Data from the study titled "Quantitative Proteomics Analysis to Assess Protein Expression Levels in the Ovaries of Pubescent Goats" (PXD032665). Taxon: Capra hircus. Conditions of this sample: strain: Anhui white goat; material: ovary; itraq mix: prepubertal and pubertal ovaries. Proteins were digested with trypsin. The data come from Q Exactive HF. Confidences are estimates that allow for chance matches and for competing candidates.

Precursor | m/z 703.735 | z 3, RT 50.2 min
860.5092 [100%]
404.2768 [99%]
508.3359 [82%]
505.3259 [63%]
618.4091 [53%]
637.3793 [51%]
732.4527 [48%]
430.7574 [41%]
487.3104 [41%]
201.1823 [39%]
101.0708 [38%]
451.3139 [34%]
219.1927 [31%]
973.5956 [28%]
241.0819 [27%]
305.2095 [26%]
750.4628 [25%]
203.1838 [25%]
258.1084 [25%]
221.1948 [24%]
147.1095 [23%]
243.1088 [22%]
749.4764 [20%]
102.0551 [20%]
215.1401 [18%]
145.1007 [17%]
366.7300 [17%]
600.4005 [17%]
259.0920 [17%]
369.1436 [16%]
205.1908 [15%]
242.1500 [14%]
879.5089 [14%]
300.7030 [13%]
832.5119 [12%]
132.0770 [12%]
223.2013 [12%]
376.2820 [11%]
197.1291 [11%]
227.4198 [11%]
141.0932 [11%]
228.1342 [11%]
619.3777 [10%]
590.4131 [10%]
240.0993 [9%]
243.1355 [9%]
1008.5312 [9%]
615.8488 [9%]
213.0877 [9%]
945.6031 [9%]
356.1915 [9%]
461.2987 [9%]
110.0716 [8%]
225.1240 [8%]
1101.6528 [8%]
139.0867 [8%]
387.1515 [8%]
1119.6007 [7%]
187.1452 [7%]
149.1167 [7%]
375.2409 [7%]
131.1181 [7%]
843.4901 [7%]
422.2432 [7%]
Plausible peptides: {"[iTRAQ8plex]-VTINQLQEELEGK[iTRAQ8plex]": "confident"}
Mods: an iTRAQ 8-plex tag on the N-terminus and an iTRAQ 8-plex tag on K13
Share of listed intensity explained: 69%
Precursor neutral mass: 2108.183 Da
Peak annotations:
860.5092 [100%] (b5)
404.2768 [99%] (b1)
508.3359 [82%] (y2)
505.3259 [63%] (b2)
618.4091 [53%] (b3)
637.3793 [51%] (y3)
732.4527 [48%] (b4)
430.7574 [41%] (none)
487.3104 [41%] (b2-H2O)
201.1823 [39%] (none)
101.0708 [38%] (imm(Q))
451.3139 [34%] (y1)
219.1927 [31%] (none)
973.5956 [28%] (b6)
241.0819 [27%] (internal EE-H2O)
305.2095 [26%] (intact tag)
750.4628 [25%] (y4)
203.1838 [25%] (none)
258.1084 [25%] (internal QE)
221.1948 [24%] (none)
147.1095 [23%] (none)
243.1088 [22%] (internal NQ)
749.4764 [20%] (none)
102.0551 [20%] (imm(E))
215.1401 [18%] (internal TI)
145.1007 [17%] (none)
366.7300 [17%] (y4-H2O 2+)
600.4005 [17%] (b3-H2O)
259.0920 [17%] (internal EE)
369.1436 [16%] (none)
205.1908 [15%] (none)
242.1500 [14%] (internal QL)
879.5089 [14%] (y5)
300.7030 [13%] (none)
832.5119 [12%] (a5)
132.0770 [12%] (none)
223.2013 [12%] (none)
376.2820 [11%] (a1)
197.1291 [11%] (internal TI-H2O)
227.4198 [11%] (none)
141.0932 [11%] (none)
228.1342 [11%] (internal IN)
619.3777 [10%] (none)
590.4131 [10%] (a3)
240.0993 [9%] (none)
243.1355 [9%] (none)
1008.5312 [9%] (none)
615.8488 [9%] (none)
213.0877 [9%] (none)
945.6031 [9%] (a6)
356.1915 [9%] (internal INQ)
461.2987 [9%] (none)
110.0716 [8%] (none)
225.1240 [8%] (none)
1101.6528 [8%] (b7)
139.0867 [8%] (none)
387.1515 [8%] (internal QEE)
1119.6007 [7%] (none)
187.1452 [7%] (internal TI-CO)
149.1167 [7%] (none)
375.2409 [7%] (none)
131.1181 [7%] (none)
843.4901 [7%] (b5-NH3)
422.2432 [7%] (none)